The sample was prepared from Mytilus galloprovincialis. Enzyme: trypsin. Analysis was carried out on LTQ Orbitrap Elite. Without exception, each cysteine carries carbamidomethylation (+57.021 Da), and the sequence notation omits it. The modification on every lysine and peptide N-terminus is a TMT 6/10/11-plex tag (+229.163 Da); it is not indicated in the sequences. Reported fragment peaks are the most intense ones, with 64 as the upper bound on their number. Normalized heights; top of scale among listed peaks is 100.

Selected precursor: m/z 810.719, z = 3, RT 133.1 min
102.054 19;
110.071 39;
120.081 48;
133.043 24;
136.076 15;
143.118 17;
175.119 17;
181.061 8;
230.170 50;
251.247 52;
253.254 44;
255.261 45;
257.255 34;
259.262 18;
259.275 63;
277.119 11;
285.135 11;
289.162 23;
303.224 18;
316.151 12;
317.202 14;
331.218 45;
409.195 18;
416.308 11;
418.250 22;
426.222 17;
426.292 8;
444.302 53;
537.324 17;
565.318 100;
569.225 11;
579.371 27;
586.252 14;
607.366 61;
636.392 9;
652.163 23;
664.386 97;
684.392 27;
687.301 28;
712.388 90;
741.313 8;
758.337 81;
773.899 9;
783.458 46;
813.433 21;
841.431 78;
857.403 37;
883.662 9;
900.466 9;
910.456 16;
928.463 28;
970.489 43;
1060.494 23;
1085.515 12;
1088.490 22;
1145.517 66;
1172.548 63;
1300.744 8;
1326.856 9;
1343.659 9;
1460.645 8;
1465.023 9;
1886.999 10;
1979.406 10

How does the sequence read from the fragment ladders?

With a charge of 3+, the precursor at m/z 810.719 amounts to 2429.135 Da as a neutral molecule.

From a start of water plus a proton (19.018), the y ions read from the C-terminal end:
y1 175.119: +156.101 = R
y? 289.162: +114.043 = tentatively N, or G + G
y? 426.222: +137.060 = H
y? 586.252: +160.030 = C(+57.02)
y? 687.301: +101.049 = T
y? 758.337: +71.036 = A
y? 857.403: +99.066 = V
y? 970.489: +113.086 = L/I
y? 1085.515: +115.026 = D
y? 1172.548: +87.033 = S
The gap from the last y ion to the whole peptide (MH+) is 1257.59, which corresponds to a stretch that the mass alone does not identify

From the N-terminus, the b series, with one proton (1.007) as its origin:
b1 317.202: +316.195 = S with the terminal +229.16
b2 418.250: +101.048 = T
b3 565.318: +147.068 = F
b4 712.388: +147.070 = F
b5 841.431: +129.043 = E
b6 928.463: +87.032 = S
b7 1088.490: +160.027 = C(+57.02)
b8 1145.517: +57.027 = G
b? 1460.645: +315.128 = perhaps E + W (order unknown)

From b 1145.517, y 1172.548 and the neutral mass: 113.08 = L/I

Together the steps give STFFESCGLSDLVATCH[gap 114.043]R, with each open stretch written as its mass. Leu and Ile weigh the same, so both are written L.

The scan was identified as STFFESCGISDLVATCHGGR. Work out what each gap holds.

GG accounts for the 114.043 gap (calc. 114.043).
The whole peptide comes to 2429.131 Da, against 2429.135 measured.

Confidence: very strong, 99%
Assignments:
565.32: b3+
712.39: b4+
758.34: y7+
841.43: b5+
1145.52: b8+
1172.55: y11+
230.17: cleaved tag
120.08: Imm-F
970.49: y9+
110.07: Imm-H
857.40: y8+
687.30: y6+
928.46: b6+
684.39: a4+
133.04: Imm-C(cam)
1060.49: a7+
289.16: y3+
418.25: b2+
1088.49: b7+
813.43: a5+
102.05: Imm-E
409.20: y4-NH3+
175.12: y1+
426.22: y4+
537.32: a3+
910.46: b6-H2O+
586.25: y5+
317.20: b1+
1085.52: y10+
316.15: int. ISD
277.12: int. FE
569.23: y5-NH3+
900.47: a6+
741.31: y7-NH3+
1460.65: b11+